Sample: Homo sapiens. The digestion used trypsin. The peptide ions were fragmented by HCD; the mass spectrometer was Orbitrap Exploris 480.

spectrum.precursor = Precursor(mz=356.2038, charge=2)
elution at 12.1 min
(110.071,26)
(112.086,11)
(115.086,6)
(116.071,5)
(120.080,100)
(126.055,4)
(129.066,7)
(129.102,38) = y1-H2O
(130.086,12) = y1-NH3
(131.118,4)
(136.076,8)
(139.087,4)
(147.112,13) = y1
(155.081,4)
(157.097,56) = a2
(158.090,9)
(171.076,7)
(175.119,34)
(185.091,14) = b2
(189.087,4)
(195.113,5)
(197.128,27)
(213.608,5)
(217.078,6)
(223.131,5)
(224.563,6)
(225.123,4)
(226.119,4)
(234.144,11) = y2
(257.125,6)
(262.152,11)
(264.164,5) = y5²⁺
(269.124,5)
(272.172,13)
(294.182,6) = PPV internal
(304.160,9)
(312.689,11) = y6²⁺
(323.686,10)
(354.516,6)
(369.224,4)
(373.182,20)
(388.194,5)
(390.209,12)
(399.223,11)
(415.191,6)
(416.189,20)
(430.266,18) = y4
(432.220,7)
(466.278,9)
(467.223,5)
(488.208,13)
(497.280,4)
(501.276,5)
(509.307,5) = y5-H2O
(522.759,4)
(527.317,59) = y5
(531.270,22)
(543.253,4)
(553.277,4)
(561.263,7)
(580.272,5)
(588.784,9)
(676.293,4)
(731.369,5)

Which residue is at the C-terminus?
It is lysine (K).

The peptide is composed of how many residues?
The peptide has 7 residues.

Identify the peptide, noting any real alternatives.
SPPPVSK
Probability correct: 0.98